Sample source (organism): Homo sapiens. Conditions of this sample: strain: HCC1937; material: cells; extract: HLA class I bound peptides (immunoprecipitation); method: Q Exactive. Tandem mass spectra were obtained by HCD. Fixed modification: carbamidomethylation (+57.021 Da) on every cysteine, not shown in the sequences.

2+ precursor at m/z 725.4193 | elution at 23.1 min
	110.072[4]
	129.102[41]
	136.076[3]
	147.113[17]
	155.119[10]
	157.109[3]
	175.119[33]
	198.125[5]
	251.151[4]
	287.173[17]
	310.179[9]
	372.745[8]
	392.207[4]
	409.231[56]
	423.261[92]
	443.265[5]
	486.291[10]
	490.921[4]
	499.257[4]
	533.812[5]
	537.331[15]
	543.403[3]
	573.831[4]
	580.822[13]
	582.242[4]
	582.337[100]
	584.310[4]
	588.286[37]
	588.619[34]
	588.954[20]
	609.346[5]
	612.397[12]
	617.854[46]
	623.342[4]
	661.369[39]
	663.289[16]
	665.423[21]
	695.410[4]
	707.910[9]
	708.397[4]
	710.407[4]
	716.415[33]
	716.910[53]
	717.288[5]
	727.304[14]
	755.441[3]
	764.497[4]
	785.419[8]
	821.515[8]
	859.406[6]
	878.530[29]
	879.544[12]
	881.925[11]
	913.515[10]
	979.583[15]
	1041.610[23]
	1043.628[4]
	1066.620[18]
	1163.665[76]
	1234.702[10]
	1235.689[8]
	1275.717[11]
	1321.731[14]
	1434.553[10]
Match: KSAPSTGGVKKPHR, confident
PTMs: none
Chemical formula: C62H108N22O18
Peak labels:
m/z 582.337: y11^2
m/z 1163.665: y11
m/z 409.231: y3
m/z 716.910: parent-17^2
m/z 617.854: y12^2
m/z 661.369: y13^2
m/z 175.119: y1
m/z 716.415: parent-18^2
m/z 878.530: y8
m/z 1041.610: b11
m/z 665.423: y5
m/z 1066.620: y10
m/z 287.173: b3
m/z 979.583: y9
m/z 537.331: y4
m/z 1321.731: y13
m/z 1275.717: b13
m/z 913.515: b10
m/z 1234.702: y12
m/z 821.515: y7
m/z 785.419: b9
m/z 609.346: y12-17^2
m/z 198.125: b2-18
m/z 533.812: y10^2
m/z 573.831: y11-17^2
m/z 110.072: imm(H)
m/z 764.497: y6
m/z 392.207: y3-17
m/z 157.109: y1-18